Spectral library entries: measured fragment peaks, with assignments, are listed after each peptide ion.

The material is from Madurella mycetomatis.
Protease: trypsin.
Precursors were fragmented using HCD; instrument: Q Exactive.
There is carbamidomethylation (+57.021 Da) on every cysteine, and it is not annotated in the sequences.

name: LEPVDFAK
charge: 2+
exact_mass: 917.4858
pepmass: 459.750
Mz: [141.102,143.118,147.113,159.092,169.134,170.060,171.113,175.119,185.165,197.129,201.124,207.113,215.139,218.150,225.043,235.107,243.134,259.142,263.102,272.171,283.140,312.156,329.193,338.686,362.170,365.220,403.231,431.228,480.246,490.298,502.265,513.277,516.315,530.261,579.317,619.340,663.379,676.368,750.413,805.419]
y: [18,44,33,17,50,8,13,48,8,33,10,12,100,32,8,25,24,8,17,9,15,94,9,12,12,28,12,28,48,14,13,11,16,16,28,22,12,39,57,13]
label: [null,null,"y1",null,null,null,null,null,null,null,"y2-NH3",null,"a2","y2",null,null,"b2",null,null,null,null,"internal PVD",null,"y6++","internal VDF","y3",null,null,"y4",null,null,null,null,"internal PVDFA","y5",null,null,"y6",null,"y7"]
Probability: 0.99

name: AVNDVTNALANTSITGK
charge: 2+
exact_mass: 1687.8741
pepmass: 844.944
Mz: [143.118,147.076,147.113,171.113,201.087,202.082,204.134,216.098,218.113,230.077,284.124,285.155,287.136,301.151,305.182,308.198,311.170,312.121,329.145,400.181,418.264,454.231,469.237,471.257,505.298,566.281,598.244,606.347,640.329,658.339,703.361,720.385,752.429,791.432,796.343,904.522,905.513,975.547,1089.597,1190.624]
y: [90,36,24,77,20,25,45,39,28,80,21,31,60,19,100,21,26,30,85,94,27,34,26,25,44,18,18,34,16,16,17,40,17,83,25,49,31,28,24,83]
label: ["a2",null,"y1","b2",null,"internal ND-CO","y2","internal TN",null,"internal ND",null,"b3","internal TNA",null,"y3",null,null,null,"internal VND","b4","y4",null,null,null,"y5",null,null,"y6",null,null,"y7-NH3","y7",null,"y8",null,"y9",null,"y10","y11","y12"]
Probability: 0.99

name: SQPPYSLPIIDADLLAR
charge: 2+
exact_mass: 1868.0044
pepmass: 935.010
Mz: [175.119,199.107,200.140,205.097,211.145,216.099,227.102,228.134,240.134,244.130,261.123,329.219,330.145,348.157,352.165,358.174,374.172,421.166,427.198,445.207,465.568,472.323,492.207,500.351,530.299,558.287,575.630,578.259,658.390,696.450,719.501,827.461,1051.482,1096.637,1210.713,1296.757,1297.740,1364.706,1459.818,1556.857]
y: [13,11,9,17,12,9,55,9,14,11,8,13,9,8,46,11,37,11,12,22,8,32,16,9,16,10,9,38,20,9,8,29,10,100,10,16,14,9,16,17]
label: ["y1",null,null,null,null,"b2",null,null,null,null,null,null,"internal PYS-H2O","internal PYS",null,"internal PPY",null,null,null,"internal PPYS",null,"y4",null,null,null,null,null,null,"y6",null,null,"y15++",null,"y10",null,"y12",null,null,"y13","y14"]
Probability: 0.99

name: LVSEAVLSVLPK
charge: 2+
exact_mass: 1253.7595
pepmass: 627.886
Mz: [147.113,159.091,171.113,173.128,175.119,183.149,185.165,187.071,187.108,201.124,211.144,213.160,214.117,215.139,217.081,226.155,242.149,244.165,270.108,282.181,288.119,298.140,300.192,313.188,355.232,357.249,381.251,387.189,421.183,456.208,500.276,520.244,543.350,555.276,569.293,590.336,668.369,710.367,826.539,1167.317]
y: [22,14,14,18,17,20,100,12,33,27,22,38,13,45,30,17,23,78,12,43,41,17,34,23,11,18,13,20,12,30,13,14,16,27,17,12,14,13,14,13]
label: ["y1",null,null,null,null,null,"a2",null,null,null,null,"b2",null,null,null,"y2-H2O",null,"y2","internal SEA-H2O","b3-H2O","internal SEA",null,"b3",null,null,"y3",null,"internal VSEA",null,null,"b5",null,"y5",null,null,null,null,null,"y8",null]
Probability: 0.99